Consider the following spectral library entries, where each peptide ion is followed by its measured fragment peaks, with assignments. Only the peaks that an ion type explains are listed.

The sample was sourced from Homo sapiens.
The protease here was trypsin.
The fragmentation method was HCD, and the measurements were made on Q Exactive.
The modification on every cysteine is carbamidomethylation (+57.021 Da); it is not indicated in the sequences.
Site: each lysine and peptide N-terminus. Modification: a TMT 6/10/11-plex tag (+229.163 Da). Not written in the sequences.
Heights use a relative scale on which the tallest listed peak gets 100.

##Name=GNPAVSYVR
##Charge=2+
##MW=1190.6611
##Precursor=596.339
# peak_mz, int, ion
175.119, 100, y1+
401.234, 84, b2+
230.170, 79, tag ion
569.324, 76, b4+
791.440, 56, y7+
755.424, 55, b6+
136.076, 39, imm Y
668.393, 35, b5+
287.191, 35, b1+
737.413, 33, b6-H2O+
373.240, 24, a2+
918.492, 20, b7+
587.830, 19, p-NH3++
158.092, 19, y1-NH3+
257.161, 18, y2-NH3+
259.197, 9, a1+
251.103, 9, SY internal
640.399, 9, a5+
274.187, 8, y2+
900.480, 8, b7-H2O+
541.329, 8, a4+
905.492, 8, y8+
623.354, 7, y5+
587.336, 7, p-H2O++
498.287, 7, b3+
1017.547, 7, b8+
268.165, 7, PAV internal
524.284, 6, y4+
223.108, 6, SY-CO internal
169.097, 6, PA internal
355.196, 6, PAVS internal
890.493, 6, a7+
518.264, 5, PAVSY internal
END
Match probability: 0.99